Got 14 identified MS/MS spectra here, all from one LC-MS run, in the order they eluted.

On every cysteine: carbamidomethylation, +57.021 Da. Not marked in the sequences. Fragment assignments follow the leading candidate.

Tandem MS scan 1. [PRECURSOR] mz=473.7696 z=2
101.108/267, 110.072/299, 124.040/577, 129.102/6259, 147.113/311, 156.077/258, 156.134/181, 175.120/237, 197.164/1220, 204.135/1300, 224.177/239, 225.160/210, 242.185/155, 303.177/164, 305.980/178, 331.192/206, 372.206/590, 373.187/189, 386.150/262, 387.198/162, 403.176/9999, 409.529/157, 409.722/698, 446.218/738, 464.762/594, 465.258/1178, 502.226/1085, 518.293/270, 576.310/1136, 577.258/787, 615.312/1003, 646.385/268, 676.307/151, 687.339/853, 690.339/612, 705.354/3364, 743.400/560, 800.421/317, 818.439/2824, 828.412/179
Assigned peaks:
mz,ion
147.113,y1
204.135,y2
576.310,y5
705.354,y6
818.439,y7
409.722,y7^2+
242.185,b2
743.400,b6
372.206,b6^2+
800.421,b7
129.102,y1-H2O
687.339,y6-H2O
224.177,b2-H2O
225.160,b2-NH3
101.108,a1
464.762,prec-H2O^2+
465.258,prec-NH3^2+
387.198,internal ETR
502.226,internal ETRD
Match: KIETRDGK - confident

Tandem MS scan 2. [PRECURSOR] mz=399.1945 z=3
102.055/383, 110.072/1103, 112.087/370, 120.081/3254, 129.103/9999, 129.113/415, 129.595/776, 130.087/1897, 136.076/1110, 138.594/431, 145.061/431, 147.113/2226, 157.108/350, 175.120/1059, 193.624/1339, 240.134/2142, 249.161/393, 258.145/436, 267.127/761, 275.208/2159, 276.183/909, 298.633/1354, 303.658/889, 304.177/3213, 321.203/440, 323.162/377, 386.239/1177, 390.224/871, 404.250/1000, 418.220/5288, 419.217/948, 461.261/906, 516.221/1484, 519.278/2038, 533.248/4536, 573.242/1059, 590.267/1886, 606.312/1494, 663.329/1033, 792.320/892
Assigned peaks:
mz,ion
147.113,y1
275.208,y2
404.250,y3
519.278,y4
606.312,y5
303.658,y5^2+
663.329,y6
304.177,b2
418.220,b3
533.248,b4
267.127,b4^2+
590.267,b5
792.320,b7
129.103,y1-H2O
130.087,y1-NH3
129.595,y2-NH3^2+
386.239,y3-H2O
193.624,y3-H2O^2+
323.162,y6-H2O^2+
516.221,b4-NH3
573.242,b5-NH3
129.113,a1
276.183,a2
390.224,a3
145.061,internal GS
240.134,internal EK-H2O
258.145,internal EK
102.055,Imm-E
112.087,Imm-R-NH3
120.081,Imm-F
Match: RFNDGSDEKK - confident

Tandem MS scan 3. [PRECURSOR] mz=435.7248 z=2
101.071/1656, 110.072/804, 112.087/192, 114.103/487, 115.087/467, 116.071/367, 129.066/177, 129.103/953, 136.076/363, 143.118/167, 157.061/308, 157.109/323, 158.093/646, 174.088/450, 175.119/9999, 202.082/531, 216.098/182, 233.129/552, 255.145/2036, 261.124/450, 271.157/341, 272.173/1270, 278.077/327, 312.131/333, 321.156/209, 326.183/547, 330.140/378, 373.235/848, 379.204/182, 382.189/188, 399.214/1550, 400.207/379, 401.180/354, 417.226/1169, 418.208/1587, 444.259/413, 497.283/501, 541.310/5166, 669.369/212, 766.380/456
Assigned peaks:
mz,ion
175.119,y1
272.173,y2
444.259,y4
541.310,y5
271.157,y5^2+
669.369,y6
202.082,b2
330.140,b3
157.109,y1-H2O
158.093,y1-NH3
255.145,y2-NH3
326.183,y6-H2O^2+
312.131,b3-H2O
174.088,a2
216.098,internal SQ
101.071,Imm-Q
112.087,Imm-R-NH3
Match: NSQPATPR - confident

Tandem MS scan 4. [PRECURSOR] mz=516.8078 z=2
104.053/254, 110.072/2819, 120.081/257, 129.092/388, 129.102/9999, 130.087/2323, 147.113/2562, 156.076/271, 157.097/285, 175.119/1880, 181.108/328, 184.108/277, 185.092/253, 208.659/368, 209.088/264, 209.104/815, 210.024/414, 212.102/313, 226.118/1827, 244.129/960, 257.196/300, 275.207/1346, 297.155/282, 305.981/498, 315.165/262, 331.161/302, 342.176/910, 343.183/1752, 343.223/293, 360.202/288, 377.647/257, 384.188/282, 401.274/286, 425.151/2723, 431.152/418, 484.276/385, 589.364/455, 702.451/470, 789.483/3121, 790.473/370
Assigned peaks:
mz,ion
147.113,y1
275.207,y2
589.364,y5
702.451,y6
789.483,y7
244.129,b2
331.161,b3
129.102,y1-H2O
130.087,y1-NH3
257.196,y2-H2O
226.118,b2-H2O
297.155,internal SIN-H2O
315.165,internal SIN
Match: DKSINSLKK - confident

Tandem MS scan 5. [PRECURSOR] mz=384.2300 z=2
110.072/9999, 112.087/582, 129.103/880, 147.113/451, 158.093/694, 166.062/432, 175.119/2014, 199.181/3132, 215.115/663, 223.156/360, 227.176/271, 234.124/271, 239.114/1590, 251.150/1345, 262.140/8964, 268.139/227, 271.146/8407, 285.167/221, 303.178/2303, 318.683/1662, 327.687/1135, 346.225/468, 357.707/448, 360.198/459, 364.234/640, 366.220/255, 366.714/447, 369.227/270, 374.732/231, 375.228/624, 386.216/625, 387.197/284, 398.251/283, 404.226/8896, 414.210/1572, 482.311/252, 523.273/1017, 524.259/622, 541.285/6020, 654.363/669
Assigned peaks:
mz,ion
175.119,y1
303.178,y3
404.226,y4
541.285,y5
271.146,y5^2+
654.363,y6
327.687,y6^2+
227.176,b2
364.234,b3
158.093,y1-NH3
215.115,y2-NH3
285.167,y3-H2O
386.216,y4-H2O
387.197,y4-NH3
523.273,y5-H2O
524.259,y5-NH3
262.140,y5-H2O^2+
318.683,y6-H2O^2+
346.225,b3-H2O
199.181,a2
375.228,prec-H2O^2+
223.156,internal LH-CO
239.114,internal HT
251.150,internal LH
110.072,Imm-H
112.087,Imm-R-NH3
Match: LLHTAGR - confident

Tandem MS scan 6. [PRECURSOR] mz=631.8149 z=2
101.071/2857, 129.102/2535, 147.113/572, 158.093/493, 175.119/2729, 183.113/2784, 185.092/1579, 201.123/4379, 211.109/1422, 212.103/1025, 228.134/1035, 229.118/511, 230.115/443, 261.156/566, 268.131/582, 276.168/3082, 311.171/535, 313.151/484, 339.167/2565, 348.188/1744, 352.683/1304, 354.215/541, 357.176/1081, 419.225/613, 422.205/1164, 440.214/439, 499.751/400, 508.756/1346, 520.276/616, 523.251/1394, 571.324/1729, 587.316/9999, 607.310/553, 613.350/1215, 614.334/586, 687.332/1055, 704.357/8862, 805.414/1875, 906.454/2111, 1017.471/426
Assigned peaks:
mz,ion
147.113,y1
261.156,y2
348.188,y3
419.225,y4
520.276,y5
607.310,y6
704.357,y7
352.683,y7^2+
805.414,y8
906.454,y9
229.118,b2
357.176,b3
129.102,y1-H2O
687.332,y7-NH3
508.756,y10-H2O^2+
211.109,b2-H2O
339.167,b3-H2O
440.214,b4-H2O
201.123,a2
185.092,internal PS
212.103,internal QT-H2O
228.134,internal VQ
230.115,internal QT
101.071,Imm-Q
Match: EVQTTPSTASNK - confident

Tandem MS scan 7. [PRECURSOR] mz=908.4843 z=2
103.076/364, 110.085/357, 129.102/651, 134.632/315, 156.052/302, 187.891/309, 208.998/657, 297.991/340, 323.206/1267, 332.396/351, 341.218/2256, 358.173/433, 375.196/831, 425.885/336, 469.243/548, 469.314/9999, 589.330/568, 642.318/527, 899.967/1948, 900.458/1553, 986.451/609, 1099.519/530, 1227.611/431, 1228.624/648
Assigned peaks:
mz,ion
375.196,y3
589.330,y5
642.318,b5
986.451,b8
1099.519,b9
1227.611,b10
129.102,y1-H2O
358.173,y3-NH3
899.967,prec-NH3^2+
1228.624,b10 isotope
Match: VRQEESEQIKTLNNK - probable

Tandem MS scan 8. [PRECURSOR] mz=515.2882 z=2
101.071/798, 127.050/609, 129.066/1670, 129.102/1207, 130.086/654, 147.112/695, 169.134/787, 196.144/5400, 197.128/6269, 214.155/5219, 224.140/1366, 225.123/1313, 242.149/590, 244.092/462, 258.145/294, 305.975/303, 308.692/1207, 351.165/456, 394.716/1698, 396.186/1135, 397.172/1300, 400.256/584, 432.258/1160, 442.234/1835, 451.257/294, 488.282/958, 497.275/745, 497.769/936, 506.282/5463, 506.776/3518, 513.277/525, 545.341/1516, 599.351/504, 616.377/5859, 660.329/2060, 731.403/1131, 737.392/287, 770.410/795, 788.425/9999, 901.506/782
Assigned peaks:
mz,ion
147.112,y1
432.258,y3
545.341,y4
616.377,y5
308.692,y5^2+
731.403,y6
788.425,y7
394.716,y7^2+
901.506,y8
451.257,y8^2+
242.149,b2
442.234,b8^2+
129.102,y1-H2O
130.086,y1-NH3
258.145,y2-H2O
599.351,y5-NH3
770.410,y7-H2O
224.140,b2-H2O
225.123,b2-NH3
396.186,b4-H2O
397.172,b4-NH3
737.392,b7-NH3
101.071,a1
214.155,a2
506.282,prec-H2O^2+
506.776,prec-NH3^2+
244.092,internal GDA
Match: QIGDALREK - confident

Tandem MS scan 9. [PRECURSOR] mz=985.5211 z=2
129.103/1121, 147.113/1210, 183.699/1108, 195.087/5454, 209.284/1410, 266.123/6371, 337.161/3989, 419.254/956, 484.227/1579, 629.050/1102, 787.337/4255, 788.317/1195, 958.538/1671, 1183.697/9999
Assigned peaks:
mz,ion
147.113,y1
419.254,y4
958.538,y9
1183.697,y11
195.087,b2
266.123,b3
337.161,b4
484.227,b5
787.337,b8
129.103,y1-H2O
Match: GHAAFTSDPKPTIEVSGKK - probable

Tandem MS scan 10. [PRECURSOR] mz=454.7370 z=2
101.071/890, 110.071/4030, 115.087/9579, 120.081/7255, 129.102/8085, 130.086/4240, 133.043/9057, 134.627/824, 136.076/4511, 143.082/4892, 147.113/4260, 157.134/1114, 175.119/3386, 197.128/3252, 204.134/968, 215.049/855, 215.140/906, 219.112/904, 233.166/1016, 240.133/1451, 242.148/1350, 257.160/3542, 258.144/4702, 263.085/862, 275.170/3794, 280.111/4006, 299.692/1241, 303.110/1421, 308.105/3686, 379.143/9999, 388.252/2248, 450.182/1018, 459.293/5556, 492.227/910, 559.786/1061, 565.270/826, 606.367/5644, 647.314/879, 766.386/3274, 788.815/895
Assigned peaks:
mz,ion
147.113,y1
275.170,y2
388.252,y3
459.293,y4
606.367,y5
766.386,y6
143.082,b2
303.110,b3
450.182,b4
129.102,y1-H2O
130.086,y1-NH3
257.160,y2-H2O
258.144,y2-NH3
115.087,a2
219.112,internal FA
242.148,internal IQ
280.111,internal CF-CO
308.105,internal CF
379.143,internal ACF
492.227,internal CFAI
101.071,Imm-Q
120.081,Imm-F
133.043,Imm-C(cam)
Match: AACFAIQK - confident

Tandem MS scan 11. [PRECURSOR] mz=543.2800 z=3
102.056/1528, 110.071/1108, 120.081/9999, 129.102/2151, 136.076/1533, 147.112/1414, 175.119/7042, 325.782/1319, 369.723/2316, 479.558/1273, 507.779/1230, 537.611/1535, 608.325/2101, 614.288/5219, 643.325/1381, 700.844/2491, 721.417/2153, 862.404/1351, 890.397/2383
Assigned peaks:
mz,ion
175.119,y1
369.723,y5^2+
507.779,y7^2+
700.844,y11^2+
614.288,b6
890.397,b8
608.325,y4-NH3
721.417,y5-NH3
862.404,a8
537.611,prec-NH3^3+
102.056,Imm-E
120.081,Imm-F
Match: ARDAAEFELFFRR - probable

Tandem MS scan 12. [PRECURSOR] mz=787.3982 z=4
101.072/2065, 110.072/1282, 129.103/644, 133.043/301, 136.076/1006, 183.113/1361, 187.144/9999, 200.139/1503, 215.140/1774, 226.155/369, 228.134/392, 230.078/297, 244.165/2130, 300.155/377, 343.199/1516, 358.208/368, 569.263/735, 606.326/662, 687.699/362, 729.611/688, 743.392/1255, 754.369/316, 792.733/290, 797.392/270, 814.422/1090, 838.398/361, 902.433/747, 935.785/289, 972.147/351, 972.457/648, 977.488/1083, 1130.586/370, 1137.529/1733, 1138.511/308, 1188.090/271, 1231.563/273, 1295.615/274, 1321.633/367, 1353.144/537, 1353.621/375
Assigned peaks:
mz,ion
244.165,y2
358.208,y3
606.326,y5
743.392,y6
814.422,y7
977.488,y8
1137.529,y9
569.263,y9^2+
1321.633,y11
754.369,y13^2+
1130.586,y20^2+
1188.090,y21^2+
1295.615,y23^2+
1353.144,y24^2+
902.433,y24^3+
215.140,b2
343.199,b3
129.103,y1-H2O
226.155,y2-H2O
797.392,y7-NH3
187.144,a2
200.139,internal QV-CO
228.134,internal QV
230.078,internal DN
300.155,internal LAD
101.072,Imm-Q
110.072,Imm-H
133.043,Imm-C(cam)
136.076,Imm-Y
Match: TIQVDNTDAEGRLILADALCYAHTFNPK - confident

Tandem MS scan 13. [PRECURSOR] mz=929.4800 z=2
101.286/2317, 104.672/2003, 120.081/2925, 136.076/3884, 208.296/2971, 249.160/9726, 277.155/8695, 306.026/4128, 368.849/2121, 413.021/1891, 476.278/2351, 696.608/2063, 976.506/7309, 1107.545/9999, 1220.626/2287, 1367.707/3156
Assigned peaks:
mz,ion
476.278,y4
976.506,y9
1107.545,y10
1220.626,y11
1367.707,y12
277.155,b2
249.160,a2
120.081,Imm-F
136.076,Imm-Y
Match: YIVDFLMENGSITSIR - probable

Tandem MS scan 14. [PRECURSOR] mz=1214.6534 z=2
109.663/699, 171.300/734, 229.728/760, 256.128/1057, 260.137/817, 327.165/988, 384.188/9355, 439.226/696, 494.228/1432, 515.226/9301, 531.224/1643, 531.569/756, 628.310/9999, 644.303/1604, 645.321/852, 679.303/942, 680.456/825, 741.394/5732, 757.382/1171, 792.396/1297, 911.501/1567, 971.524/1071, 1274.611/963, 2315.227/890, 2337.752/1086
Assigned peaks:
mz,ion
494.228,y4
679.303,y6
792.396,y7
2315.227,y24
256.128,b3
327.165,b4
384.188,b5
515.226,b6
628.310,b7
741.394,b8
911.501,b10
1274.611,y13-NH3
Match: (ac)-AAAAGMLLLGLLQAGGSVLGQAM(ox)EK - probable

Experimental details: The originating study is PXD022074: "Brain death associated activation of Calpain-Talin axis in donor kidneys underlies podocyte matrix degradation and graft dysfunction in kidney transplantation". Derived from Homo sapiens. Experimental condition: run type: fraction series; material: kidney cortex biopsy, pooled; fraction: gel slice 13. Proteolysis was carried out with trypsin. Instrument = Q Exactive HF.